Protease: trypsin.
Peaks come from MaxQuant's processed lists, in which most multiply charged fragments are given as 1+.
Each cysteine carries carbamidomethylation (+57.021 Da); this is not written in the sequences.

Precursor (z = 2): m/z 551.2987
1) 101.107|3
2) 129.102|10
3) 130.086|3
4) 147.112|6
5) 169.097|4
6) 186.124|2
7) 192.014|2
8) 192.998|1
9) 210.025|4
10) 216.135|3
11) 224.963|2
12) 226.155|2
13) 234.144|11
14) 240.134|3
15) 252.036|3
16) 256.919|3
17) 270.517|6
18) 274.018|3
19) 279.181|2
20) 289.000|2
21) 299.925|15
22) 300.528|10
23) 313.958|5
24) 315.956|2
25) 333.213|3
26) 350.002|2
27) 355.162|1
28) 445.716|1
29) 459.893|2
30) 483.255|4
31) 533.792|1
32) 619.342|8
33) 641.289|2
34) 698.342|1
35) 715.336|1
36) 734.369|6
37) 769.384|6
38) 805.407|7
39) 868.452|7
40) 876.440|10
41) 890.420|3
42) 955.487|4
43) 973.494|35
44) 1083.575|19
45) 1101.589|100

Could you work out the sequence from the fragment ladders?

The precursor's neutral mass is 1100.583 Da, given m/z 551.2987 and charge 2+.

y series read C-terminus first; origin at water plus a proton (19.018):
y1 147.112: +128.094 = K
y2 234.144: +87.032 = S
y3 333.213: +99.069 = V
y? 619.342: +286.129 = an unread stretch
y? 734.369: +115.027 = a gap consistent with D
y? 805.407: +71.038 = A
y? 876.440: +71.033 = A
y? 973.494: +97.054 = P
Delta mass, final y ion to intact peptide (MH+): 128.10 = K

b ladder from the N-terminus, baseline proton = 1.007:
b2 226.155: +225.148 = possibly K + P
b? 483.255: +257.100 = possibly A + W, or C(+57.02) + P, or E + Q
b? 698.342: +215.087 = possibly N + T, or Q + S
b? 769.384: +71.042 = A
b? 868.452: +99.068 = V
b? 955.487: +87.035 = S
Difference between MH+ less water and the last b ion: 128.09 = K

These singly charged ions give only part of the sequence: KPAA[115.027 Da][215.087 Da]AVSK.

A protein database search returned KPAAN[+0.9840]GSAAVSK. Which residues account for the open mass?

115.027 = N[+0.9840] (calculated 115.027)
215.087 = GSA (calculated 215.091)
Total: 1100.583 Da calculated, 1100.583 Da from the precursor.

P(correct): 99%
Assignments: 101.107 = a1, 129.102 = y1-H2O, 130.086 = y1-NH3, 147.112 = y1, 216.135 = y2-H2O, 226.155 = b2, 234.144 = y2, 240.134 = internal PAA, 279.181 = b3-H2O, 333.213 = y3, 355.162 = internal PAAN[+0.9840], 483.255 = b5, 619.342 = y7, 698.342 = b8, 734.369 = y8, 769.384 = b9, 805.407 = y9, 868.452 = b10, 876.440 = y10, 955.487 = b11, 973.494 = y11, 1101.589 = parent